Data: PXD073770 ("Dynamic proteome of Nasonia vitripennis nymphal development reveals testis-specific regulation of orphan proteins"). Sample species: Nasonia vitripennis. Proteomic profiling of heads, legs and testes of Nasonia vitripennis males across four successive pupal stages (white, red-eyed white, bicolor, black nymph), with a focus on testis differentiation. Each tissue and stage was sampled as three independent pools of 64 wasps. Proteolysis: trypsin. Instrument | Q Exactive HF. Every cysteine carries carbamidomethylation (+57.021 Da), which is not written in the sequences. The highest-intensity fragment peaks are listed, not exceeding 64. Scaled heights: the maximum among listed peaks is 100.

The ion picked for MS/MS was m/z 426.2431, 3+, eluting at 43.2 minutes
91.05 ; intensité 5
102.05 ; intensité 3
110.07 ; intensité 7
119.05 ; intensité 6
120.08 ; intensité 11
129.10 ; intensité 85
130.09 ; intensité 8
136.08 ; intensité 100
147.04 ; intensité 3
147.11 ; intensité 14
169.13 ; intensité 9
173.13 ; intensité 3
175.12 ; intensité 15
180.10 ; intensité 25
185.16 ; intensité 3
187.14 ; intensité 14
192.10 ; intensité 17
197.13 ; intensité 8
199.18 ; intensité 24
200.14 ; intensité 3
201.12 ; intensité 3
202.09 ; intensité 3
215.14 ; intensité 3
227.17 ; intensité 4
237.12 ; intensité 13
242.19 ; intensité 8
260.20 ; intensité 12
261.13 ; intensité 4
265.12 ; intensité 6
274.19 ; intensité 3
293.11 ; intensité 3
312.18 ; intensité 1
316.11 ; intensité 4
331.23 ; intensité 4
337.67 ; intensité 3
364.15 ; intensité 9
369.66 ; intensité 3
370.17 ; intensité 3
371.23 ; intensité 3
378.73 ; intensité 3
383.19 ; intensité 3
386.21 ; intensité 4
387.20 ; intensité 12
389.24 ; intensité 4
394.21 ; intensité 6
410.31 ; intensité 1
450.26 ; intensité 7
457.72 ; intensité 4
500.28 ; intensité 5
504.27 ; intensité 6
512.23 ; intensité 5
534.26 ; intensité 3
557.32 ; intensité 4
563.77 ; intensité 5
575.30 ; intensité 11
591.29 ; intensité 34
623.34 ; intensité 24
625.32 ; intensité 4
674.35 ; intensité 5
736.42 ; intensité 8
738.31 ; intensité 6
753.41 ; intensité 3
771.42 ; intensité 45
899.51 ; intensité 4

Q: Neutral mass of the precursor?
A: Neutral mass: 1275.707 Da; formula: (m/z − 1.00728) × 3.

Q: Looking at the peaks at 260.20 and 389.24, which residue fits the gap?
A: Delta = 129.04; match: glutamate (E) (residue mass 129.04).

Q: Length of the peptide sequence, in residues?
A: Number of residues: 11.

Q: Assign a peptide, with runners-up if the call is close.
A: YTLKPVADELK
How sure: 0.99

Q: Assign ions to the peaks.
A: 102.05 is immonium E, 129.10 is y1-H2O, 130.09 is y1-NH3, 136.08 is immonium Y, 147.11 is y1, 237.12 is a2, 242.19 is y2-H2O, 260.20 is y2, 265.12 is b2, 316.11 is int. ADE, 371.23 is y3-H2O, 383.19 is int. PVAD, 386.21 is y7^2, 389.24 is y3, 450.26 is y8^2, 504.27 is y4, 512.23 is int. PVADE, 557.32 is y10^2, 575.30 is y5, 625.32 is int. PVADEL, 753.41 is y7-H2O, 771.42 is y7, 899.51 is y8

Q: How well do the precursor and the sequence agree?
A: The theoretical value, m/z 426.2431, yields a relative error of 0.0 ppm.

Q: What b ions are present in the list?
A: b2.

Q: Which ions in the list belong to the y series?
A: y1, y2, y3, y4, y5, y7, y8 and y10.